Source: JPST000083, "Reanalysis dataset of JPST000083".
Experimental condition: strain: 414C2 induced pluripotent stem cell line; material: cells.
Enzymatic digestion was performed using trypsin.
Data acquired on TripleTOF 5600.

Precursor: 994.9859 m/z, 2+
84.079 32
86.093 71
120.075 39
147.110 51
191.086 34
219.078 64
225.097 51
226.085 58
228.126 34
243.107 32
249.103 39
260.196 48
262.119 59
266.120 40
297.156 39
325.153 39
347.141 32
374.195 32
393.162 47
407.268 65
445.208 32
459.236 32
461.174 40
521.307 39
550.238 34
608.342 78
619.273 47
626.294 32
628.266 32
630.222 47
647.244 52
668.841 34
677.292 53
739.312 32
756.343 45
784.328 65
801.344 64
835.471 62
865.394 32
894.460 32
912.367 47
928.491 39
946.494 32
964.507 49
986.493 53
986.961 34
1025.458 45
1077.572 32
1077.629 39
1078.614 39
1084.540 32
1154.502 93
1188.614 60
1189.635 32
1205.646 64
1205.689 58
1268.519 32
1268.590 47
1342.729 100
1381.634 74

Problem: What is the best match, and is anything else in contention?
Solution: SMQNWHQLENLSNFIK - 99%

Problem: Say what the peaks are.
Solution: y2 +IK at 260.196; y3 +F at 407.268; y4 +N at 521.307; y5 +S at 608.342; y7 +NL at 835.471; y8 +E at 964.507; y10 +QL at 1205.646; y11 +H at 1342.729; b2 +SM at 219.078; b3 +Q at 347.141; b4 +N at 461.174; b6 +WH at 784.328; b7 +Q at 912.367; b8 +L at 1025.458; b9 +E at 1154.502; b11 +NL at 1381.634; b14++ +SNF at 865.394; y8-H2O at 946.494; y10-NH3 at 1188.614; b5-NH3 at 630.222; a2 at 191.086; internal QN at 243.107; internal NF at 262.119

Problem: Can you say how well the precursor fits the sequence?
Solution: The deviation from the calculated m/z of 994.9860 is -0.1 ppm.

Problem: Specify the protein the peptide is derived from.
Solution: Calponin-2 (CNN2, Q99439), residues 78 to 93.

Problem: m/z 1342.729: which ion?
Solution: m/z 1342.729: y11, the last 11 residues (HQLENLSNFIK), charge 1+.